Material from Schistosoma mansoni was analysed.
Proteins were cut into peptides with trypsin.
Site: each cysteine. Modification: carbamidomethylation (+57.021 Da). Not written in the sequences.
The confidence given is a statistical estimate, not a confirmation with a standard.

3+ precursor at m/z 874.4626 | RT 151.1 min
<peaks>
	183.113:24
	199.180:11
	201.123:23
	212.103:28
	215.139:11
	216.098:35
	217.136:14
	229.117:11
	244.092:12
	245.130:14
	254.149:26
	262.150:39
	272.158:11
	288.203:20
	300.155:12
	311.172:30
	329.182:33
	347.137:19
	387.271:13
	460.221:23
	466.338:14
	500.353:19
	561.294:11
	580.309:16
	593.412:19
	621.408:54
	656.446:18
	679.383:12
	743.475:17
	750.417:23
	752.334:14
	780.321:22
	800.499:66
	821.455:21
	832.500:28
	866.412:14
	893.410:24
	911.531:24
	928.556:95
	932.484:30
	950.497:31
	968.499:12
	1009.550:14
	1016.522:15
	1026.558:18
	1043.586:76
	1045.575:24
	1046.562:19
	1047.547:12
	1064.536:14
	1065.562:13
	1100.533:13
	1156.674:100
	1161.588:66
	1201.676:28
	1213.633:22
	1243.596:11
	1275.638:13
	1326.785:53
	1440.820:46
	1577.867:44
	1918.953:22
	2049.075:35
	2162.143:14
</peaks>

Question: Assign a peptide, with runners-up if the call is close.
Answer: LSQMILDNEHNGILDQGSGVLVLR [0.99]

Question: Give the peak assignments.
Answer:
  288.203 y2
  387.271 y3
  500.353 y4
  656.446 y6
  743.475 y7
  800.499 y8
  928.556 y9
  1043.586 y10
  1156.674 y11
  1326.785 y13
  1440.820 y14
  1577.867 y15
  968.499 y18(2+)
  2049.075 y19
  2162.143 y20
  201.123 b2
  329.182 b3
  460.221 b4
  911.531 y9-NH3
  1026.558 y10-NH3
  1918.953 y18-NH3
  1016.522 y19-NH3(2+)
  183.113 b2-H2O
  311.172 b3-H2O
  216.098 SQ internal
  217.136 MI-CO internal
  229.117 LD internal
  244.092 NE internal
  245.130 MI internal
  347.137 SQM internal

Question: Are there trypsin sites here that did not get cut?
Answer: It has none.

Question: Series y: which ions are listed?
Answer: y2, y3, y4, y6, y7, y8, y9, y10, y11, y13, y14, y15, y18, y19 and y20.